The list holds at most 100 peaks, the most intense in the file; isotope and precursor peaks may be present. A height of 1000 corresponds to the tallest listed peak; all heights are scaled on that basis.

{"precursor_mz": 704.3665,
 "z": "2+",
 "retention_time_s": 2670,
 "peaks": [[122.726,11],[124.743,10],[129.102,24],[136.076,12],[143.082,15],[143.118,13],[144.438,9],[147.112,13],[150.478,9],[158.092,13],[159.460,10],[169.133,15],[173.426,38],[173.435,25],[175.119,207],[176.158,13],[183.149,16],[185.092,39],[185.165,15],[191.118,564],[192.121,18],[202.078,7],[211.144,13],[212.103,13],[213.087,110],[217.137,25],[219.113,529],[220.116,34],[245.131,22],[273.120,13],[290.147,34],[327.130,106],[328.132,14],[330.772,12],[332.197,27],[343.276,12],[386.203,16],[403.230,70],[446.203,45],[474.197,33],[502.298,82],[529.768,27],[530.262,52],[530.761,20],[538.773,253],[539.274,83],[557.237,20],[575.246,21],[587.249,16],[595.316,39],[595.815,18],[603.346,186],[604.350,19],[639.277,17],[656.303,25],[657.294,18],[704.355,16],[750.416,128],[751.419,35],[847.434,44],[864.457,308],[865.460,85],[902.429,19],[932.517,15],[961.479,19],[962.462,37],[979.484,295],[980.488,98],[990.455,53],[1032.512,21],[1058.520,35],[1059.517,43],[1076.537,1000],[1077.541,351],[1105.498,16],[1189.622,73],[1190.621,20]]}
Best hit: AFLPDNFTVLDR
Est. probability: 99%
Calculated mass: 1406.7194 Da
Mass error: -0.7 ppm
Share of listed intensity explained: 90%
Order taken from the database: A1-F2
Labelled peaks:
158.092: y1-NH3
175.119: y1
183.149: internal-LP-CO
185.092: internal-PD-CO
191.118: a2
192.121: a2 isotope
211.144: internal-LP
213.087: internal-PD
219.113: b2
220.116: b2 isotope
273.120: y2-NH3
290.147: y2
327.130: internal-PDN
328.132: internal-PDN isotope
332.197: b3
386.203: y3-NH3
403.230: y3
474.197: internal-PDNF
502.298: y4
529.768: y9-H2O++
530.262: y9-NH3++
530.761: y9-NH3++ isotope
538.773: y9++
539.274: y9++ isotope
575.246: internal-PDNFT
595.316: y10++
595.815: y10++ isotope
603.346: y5
604.350: y5 isotope
750.416: y6
751.419: y6 isotope
847.434: y7-NH3
864.457: y7
865.460: y7 isotope
961.479: y8-H2O
962.462: y8-NH3
979.484: y8
980.488: y8 isotope
1058.520: y9-H2O
1059.517: y9-NH3
1076.537: y9
1077.541: y9 isotope
1189.622: y10
1190.621: y10 isotope

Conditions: The peptides result from digestion with trypsin. Fragmentation was carried out by HCD, with Orbitrap Fusion as the instrument.